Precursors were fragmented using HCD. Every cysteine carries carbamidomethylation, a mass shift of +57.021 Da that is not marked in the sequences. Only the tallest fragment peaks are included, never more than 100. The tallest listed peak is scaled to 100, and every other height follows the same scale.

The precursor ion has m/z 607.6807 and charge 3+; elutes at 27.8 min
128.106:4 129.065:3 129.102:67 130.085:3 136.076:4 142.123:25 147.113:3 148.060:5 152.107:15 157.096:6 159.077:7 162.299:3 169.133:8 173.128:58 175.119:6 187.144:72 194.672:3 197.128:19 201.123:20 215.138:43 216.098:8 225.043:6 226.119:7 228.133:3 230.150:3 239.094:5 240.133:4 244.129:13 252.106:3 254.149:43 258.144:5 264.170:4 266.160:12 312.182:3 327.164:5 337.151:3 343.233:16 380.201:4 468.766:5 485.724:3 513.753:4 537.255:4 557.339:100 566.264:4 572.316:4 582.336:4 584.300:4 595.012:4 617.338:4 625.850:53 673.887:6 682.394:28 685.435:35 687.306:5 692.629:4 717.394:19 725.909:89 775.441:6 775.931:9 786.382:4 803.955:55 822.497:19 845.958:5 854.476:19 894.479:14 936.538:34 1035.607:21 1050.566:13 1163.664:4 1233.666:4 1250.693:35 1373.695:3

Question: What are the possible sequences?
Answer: LTGVSISQVNHKPLRTA, confident

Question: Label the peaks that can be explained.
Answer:
129.102,int(GV-28)
157.096,int(GV)
159.077,int(TG)
173.128,int(SI-28)
187.144,a2
197.128,b2-18
201.123,int(SI)
215.138,b2
216.098,int(SQ)
226.119,int(GVS-18)
228.133,int(QV)
240.133,int(TGV-18)
244.129,int(GVS)
254.149,b3-18
258.144,int(TGV)
266.160,int(HK)
380.201,int(NHK)
557.339,y5
582.336,y10(2+)
617.338,y11-17(2+)
625.850,y11(2+)
673.887,y12-17(2+)
682.394,y12(2+)
685.435,y6
717.394,y13-17(2+)
725.909,y13(2+)
775.441,y14(2+)
803.955,y15(2+)
822.497,y7
845.958,y16-17(2+)
854.476,y16(2+)
936.538,y8
1035.607,y9
1163.664,y10
1233.666,y11-17
1250.693,y11

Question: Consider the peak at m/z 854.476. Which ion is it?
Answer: m/z 854.476 is assigned as y16(2+), that is, the last 16 residues (TGVSISQVNHKPLRTA), charge 2+.

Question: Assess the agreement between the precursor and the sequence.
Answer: By calculation the m/z is 607.6829, which means an error of -3.6 ppm.

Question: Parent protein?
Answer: Flotillin-1 (FLOT1, O75955), residues 411 to 427.